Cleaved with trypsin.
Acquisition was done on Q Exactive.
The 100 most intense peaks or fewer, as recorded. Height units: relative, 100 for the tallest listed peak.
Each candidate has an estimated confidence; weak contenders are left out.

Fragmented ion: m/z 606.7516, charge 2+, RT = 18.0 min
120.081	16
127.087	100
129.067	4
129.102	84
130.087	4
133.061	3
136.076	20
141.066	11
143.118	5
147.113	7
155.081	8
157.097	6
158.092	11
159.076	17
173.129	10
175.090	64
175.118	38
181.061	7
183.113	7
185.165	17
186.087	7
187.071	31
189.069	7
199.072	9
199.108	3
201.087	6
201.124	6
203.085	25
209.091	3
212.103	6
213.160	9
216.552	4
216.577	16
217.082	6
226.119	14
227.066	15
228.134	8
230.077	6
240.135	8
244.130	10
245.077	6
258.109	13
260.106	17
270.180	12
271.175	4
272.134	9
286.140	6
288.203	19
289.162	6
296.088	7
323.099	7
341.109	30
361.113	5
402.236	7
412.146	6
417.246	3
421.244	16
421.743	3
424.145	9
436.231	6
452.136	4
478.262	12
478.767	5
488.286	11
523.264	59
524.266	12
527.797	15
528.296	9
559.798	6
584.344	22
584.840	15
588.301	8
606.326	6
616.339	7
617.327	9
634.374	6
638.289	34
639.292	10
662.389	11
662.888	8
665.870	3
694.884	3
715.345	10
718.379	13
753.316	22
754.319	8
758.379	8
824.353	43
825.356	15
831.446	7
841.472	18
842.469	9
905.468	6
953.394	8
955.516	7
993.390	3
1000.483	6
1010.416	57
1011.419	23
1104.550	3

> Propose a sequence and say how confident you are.
1) AMGEADDSFNR | 99%

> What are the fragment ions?
* 120.081 = imm F
* 158.092 = y_1-NH3+
* 175.090 = a_2+
* 175.118 = y_1+
* 203.085 = b_2+
* 258.109 = int. GEA
* 260.106 = b_3+
* 272.134 = y_2-NH3+
* 289.162 = y_2+
* 436.231 = y_3+
* 523.264 = y_4+
* 524.266 = y_4+ M+1
* 638.289 = y_5+
* 639.292 = y_5+ M+1
* 753.316 = y_6+
* 754.319 = y_6+ M+1
* 824.353 = y_7+
* 825.356 = y_7+ M+1
* 953.394 = y_8+
* 993.390 = y_9-NH3+
* 1010.416 = y_9+
* 1011.419 = y_9+ M+1

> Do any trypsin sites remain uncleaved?
No missed sites.

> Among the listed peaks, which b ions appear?
b2 and b3.

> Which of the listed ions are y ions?
y1, y2, y3, y4, y5, y6, y7, y8 and y9.

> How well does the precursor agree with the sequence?
Referenced to the computed m/z of 606.7511, the error is +0.8 ppm.